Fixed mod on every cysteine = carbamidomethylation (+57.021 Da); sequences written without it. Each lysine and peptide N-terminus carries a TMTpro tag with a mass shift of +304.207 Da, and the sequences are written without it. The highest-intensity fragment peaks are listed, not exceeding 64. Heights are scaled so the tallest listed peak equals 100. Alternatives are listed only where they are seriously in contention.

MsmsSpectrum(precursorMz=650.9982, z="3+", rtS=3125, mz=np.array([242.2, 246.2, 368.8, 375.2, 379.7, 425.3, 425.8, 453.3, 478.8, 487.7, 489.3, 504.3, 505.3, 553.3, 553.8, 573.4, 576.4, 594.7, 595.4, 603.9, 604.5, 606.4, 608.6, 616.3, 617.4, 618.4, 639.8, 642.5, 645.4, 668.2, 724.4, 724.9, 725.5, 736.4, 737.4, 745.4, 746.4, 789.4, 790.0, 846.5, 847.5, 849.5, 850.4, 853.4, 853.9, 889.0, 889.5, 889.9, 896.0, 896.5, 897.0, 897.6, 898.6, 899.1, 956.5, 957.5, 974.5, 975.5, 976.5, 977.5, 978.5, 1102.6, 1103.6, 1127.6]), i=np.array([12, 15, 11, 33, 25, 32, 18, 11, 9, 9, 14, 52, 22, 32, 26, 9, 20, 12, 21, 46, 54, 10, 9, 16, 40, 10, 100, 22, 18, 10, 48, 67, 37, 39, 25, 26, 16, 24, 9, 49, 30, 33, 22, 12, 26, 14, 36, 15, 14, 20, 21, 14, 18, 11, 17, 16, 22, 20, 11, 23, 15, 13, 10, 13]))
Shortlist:
1. EAACLQQTQIEEAR (secure)
Precursor error: -3.8 ppm
Backbone bonds with an ion: 11 of 13
From protein: Agrin (AGRN, O00468)
Protein positions: 647-660
Protein's organism: Homo sapiens
Matched peaks: 246.2 (y2), 375.2 (y3), 425.3 (b5²⁺), 487.7 (y8²⁺), 504.3 (y4), 553.3 (b7²⁺), 576.4 (b3), 603.9 (b8²⁺), 608.6 (y10²⁺), 617.4 (y5), 618.4 (y5 M+1), 736.4 (b4), 745.4 (y6), 746.4 (y6 M+1), 846.5 (y7), 847.5 (y7 M+1), 849.5 (b5), 850.4 (b5 M+1), 853.4 (b12²⁺), 889.0 (b13²⁺), 956.5 (y8-H2O), 974.5 (y8), 977.5 (b6), 978.5 (b6 M+1), 1102.6 (y9), 1103.6 (y9 M+1)

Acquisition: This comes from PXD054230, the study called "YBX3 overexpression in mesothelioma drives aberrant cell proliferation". This sample is of Homo sapiens origin. The study examines changes in RNA-binding proteins in malignant pleural mesothelioma using orthogonal organic phase separation (OOPS). Interfaces (RNA-bound proteins) and inputs (total proteome) of three patient-derived mesothelioma cell lines and healthy primary control cells grown under standard conditions were TMT-multiplexed and analysed, with each deposited result covering all cell lines. The sample: material: cultured cells; mixed conditions: mesothelioma patient-derived cell lines 7T, 8T, 13T and healthy primary control cells. Peptides were produced with trypsin as the protease. The fragmentation method was CID, and the measurements were made on Orbitrap Fusion Lumos. MS2 resolution: low (0.5 m/z tolerance).